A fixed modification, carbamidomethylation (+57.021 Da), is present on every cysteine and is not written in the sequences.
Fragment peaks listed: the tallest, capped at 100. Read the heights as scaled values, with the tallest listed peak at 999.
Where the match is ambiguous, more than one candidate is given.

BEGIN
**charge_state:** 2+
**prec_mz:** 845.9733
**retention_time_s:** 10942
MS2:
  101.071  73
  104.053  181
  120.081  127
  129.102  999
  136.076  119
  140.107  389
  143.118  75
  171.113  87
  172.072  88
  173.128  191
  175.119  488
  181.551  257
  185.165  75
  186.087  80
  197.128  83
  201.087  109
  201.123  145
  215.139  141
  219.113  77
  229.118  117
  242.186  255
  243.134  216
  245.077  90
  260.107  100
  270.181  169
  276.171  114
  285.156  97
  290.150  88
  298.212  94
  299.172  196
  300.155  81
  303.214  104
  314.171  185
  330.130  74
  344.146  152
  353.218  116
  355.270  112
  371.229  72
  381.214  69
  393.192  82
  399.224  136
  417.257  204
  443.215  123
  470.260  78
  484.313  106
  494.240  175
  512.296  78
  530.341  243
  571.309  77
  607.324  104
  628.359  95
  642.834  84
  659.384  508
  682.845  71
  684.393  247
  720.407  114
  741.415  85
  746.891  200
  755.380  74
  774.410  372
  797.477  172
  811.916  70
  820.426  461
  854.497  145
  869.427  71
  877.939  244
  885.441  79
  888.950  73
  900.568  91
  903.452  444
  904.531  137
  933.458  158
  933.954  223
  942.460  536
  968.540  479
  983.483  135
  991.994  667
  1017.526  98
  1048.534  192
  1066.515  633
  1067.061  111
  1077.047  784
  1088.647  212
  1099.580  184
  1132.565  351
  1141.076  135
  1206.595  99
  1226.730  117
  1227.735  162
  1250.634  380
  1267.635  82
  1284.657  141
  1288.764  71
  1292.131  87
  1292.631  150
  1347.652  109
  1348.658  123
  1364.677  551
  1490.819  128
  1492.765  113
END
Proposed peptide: TVSDSIK(prop)K(prop)LITSMR - about even
Observed mass: 1689.932 Da
Marked peaks: imm M = 104.053; a2 = 173.128; y1 = 175.119; b2 = 201.123; y3 = 393.192; y4 = 494.240; y5 = 607.324; b12-H2O^2 = 684.393; y6 = 720.407; y7 = 904.531; y8 = 1088.647; y10 = 1288.764; y12 = 1490.819

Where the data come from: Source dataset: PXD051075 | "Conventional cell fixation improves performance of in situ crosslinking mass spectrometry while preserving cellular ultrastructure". Organisms in this study: Escherichia coli and Homo sapiens. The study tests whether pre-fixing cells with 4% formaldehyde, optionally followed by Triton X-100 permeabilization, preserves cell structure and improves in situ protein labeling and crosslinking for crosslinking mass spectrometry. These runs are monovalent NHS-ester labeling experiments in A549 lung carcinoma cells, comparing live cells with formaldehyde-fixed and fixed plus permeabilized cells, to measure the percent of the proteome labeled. Conditions of this sample: strain: A549; material: cells; treatment: 4% formaldehyde fixation; dose: 1 mM labeling reagent; time: 30 min labeling; medium: Ham's F-12K with 10% FBS. The digest was prepared with trypsin. Fragmentation by HCD; spectra measured on Orbitrap Eclipse.